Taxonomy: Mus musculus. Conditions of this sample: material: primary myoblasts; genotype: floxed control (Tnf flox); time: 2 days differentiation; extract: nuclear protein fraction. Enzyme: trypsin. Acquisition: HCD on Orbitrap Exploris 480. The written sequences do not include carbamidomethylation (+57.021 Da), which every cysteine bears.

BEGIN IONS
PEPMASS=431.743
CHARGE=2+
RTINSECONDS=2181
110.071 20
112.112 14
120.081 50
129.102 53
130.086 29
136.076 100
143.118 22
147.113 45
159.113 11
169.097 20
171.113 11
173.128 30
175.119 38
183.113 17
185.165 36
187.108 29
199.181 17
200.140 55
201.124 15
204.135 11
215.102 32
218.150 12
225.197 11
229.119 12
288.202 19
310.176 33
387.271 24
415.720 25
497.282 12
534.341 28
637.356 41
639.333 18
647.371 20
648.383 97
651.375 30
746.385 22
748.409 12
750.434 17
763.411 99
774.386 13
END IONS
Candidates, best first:
#1 VDNFVLR	99%
Modified residues: none
Theoretical neutral mass: 861.4709 Da
Matched intensity: 36%
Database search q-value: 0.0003
From protein: SID1 transmembrane family member 2 (Sidt2, Q8CIF6)
Taxon: Mus musculus
Measured neutral mass: 861.471 Da
Residues the ladder does not order: none
Marked peaks: 120.081: imm(F); 175.119: y1; 187.108: a2; 215.102: b2; 288.202: y2; 387.271: y3; 534.341: y4; 648.383: y5; 746.385: y6-NH3; 763.411: y6